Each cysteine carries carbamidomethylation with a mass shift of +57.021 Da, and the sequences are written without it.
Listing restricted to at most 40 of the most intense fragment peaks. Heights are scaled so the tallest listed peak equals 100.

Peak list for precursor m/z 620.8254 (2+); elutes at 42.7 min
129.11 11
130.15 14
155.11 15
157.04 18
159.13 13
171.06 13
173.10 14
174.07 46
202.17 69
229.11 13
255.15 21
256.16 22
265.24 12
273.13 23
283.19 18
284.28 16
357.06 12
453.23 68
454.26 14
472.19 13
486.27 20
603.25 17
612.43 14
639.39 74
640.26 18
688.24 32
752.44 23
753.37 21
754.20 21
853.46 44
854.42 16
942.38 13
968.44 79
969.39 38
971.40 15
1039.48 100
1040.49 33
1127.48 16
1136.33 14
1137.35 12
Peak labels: 155.11 = y(1); 159.13 = Imm-W; 174.07 = a(2); 202.17 = b(2); 255.15 = b(3)-H2O; 256.16 = b(3)-NH3; 265.24 = y(2)-H2O; 273.13 = b(3); 283.19 = y(2); 453.23 = y(4); 454.26 = y(4) 13C; 472.19 = b(5)-NH3; 639.39 = y(5); 640.26 = y(5) 13C; 752.44 = y(6); 853.46 = y(7); 854.42 = y(7) 13C; 968.44 = y(8); 969.39 = y(8) 13C; 1039.48 = y(9); 1040.49 = y(9) 13C
Candidates, best first:
* NSADTLWGIQK[Label:13C(6)15N(2)] (almost certain, 99%)
Theoretical neutral mass: 1239.6339 Da; Neutral mass: 1239.636 Da; Stretches of unproven order: N1-S2, G8-I9

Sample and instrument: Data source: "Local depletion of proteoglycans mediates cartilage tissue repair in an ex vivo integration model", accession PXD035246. The sample is from Sus scrofa domesticus. The protease here was trypsin. Acquisition: HCD on Orbitrap Fusion Lumos. Fragments were measured at unit resolution, so match them within 0.5 m/z.